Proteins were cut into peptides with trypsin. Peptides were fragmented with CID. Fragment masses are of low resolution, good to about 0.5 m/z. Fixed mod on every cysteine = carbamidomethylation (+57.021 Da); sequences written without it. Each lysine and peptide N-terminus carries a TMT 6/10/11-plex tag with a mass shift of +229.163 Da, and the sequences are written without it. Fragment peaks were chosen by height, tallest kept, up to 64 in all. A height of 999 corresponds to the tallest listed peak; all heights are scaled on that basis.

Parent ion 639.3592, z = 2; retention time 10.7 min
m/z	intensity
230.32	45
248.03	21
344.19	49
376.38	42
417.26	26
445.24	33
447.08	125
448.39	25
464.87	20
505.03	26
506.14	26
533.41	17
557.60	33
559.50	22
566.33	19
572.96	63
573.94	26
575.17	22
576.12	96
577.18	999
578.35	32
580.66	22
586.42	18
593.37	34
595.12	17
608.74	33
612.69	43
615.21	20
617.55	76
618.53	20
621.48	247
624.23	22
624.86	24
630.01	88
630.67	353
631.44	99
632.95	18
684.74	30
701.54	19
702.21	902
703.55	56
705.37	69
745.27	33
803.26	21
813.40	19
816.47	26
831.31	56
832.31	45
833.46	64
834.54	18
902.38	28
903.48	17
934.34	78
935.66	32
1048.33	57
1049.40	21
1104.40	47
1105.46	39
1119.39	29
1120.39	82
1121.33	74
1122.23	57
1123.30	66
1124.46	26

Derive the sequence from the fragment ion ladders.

Given a precursor m/z of 639.3592 and a charge of 2+, the neutral mass equals 1276.704 Da.

The y ladder begins at 19.018 (water plus a proton) and is read from the C-terminus:
y2 447.08: +428.06 = tentatively A + K(+229.16), order unknown
y3 576.12: +129.04 = E
y4 705.37: +129.25 = E
y5 833.46: +128.09 = Q
y6 934.34: +100.88 = T
MH+ exceeds the last y ion by 343.37, corresponding to N with the terminal +229.16

With a proton (1.007) as the starting point, the b ladder from the N-terminus reads:
b2 445.24: +444.23 = tentatively N + T, or Q + S, after taking off the terminal +229.16, order unknown
b4 702.21: +256.97 = tentatively A + W, or C(+57.02) + P, or E + Q, or R + T, order unknown
b5 831.31: +129.10 = E
b6 902.38: +71.07 = A
Delta mass, final b ion to full peptide (MH+ minus water): 357.32 = K(+229.16)

Result: NTQEEAK, 1276.703 Da (calculated).

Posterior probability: 99%
What each peak is: 447.08 [y2] | 576.12 [y3] | 705.37 [y4] | 833.46 [y5] | 934.34 [y6] | 445.24 [b2] | 702.21 [b4] | 831.31 [b5] | 902.38 [b6] | 630.67 [parent-H2O²⁺] | 834.54 [y5+i] | 903.48 [b6+i]